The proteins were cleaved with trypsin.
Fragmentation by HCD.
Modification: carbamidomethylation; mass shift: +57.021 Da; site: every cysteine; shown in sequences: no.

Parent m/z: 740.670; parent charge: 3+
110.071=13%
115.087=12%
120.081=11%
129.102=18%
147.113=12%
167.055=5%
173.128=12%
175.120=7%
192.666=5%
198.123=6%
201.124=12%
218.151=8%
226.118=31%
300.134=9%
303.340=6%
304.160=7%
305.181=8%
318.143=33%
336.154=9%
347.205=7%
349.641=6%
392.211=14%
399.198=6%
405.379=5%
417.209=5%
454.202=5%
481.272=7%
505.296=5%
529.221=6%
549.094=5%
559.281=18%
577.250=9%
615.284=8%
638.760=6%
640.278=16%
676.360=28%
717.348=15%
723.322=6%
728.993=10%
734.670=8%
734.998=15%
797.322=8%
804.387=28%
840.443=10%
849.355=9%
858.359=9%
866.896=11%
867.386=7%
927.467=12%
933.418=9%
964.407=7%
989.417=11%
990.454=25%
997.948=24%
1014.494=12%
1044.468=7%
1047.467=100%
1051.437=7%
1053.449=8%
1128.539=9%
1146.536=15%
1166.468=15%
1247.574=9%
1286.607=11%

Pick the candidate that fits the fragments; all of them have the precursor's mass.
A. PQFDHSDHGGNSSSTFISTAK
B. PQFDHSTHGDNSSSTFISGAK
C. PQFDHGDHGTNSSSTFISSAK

Option C: PQFDHGDHGTNSSSTFISSAK. The counts of b and y ions that match are 6 for A, 5 for B and 15 for C.

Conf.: 0.99
Identified fragments:
110.071 H immonium
120.081 F immonium
129.102 y1-18
147.113 y1
198.123 a2
201.124 y2-17
218.151 y2
226.118 b2
305.181 y3
318.143 int(STF-18)
336.154 int(STF)
392.211 y4
505.296 y5
638.760 b12-17(2+)
734.670 prec-18(3+)
734.998 prec-17(3+)
797.322 b7
840.443 y8
849.355 b16-18(2+)
858.359 b16(2+)
866.896 y17(2+)
927.467 y9
989.417 y19-17(2+)
997.948 y19(2+)
1014.494 y10
1053.449 y20-17(2+)
1128.539 y11
1286.607 y13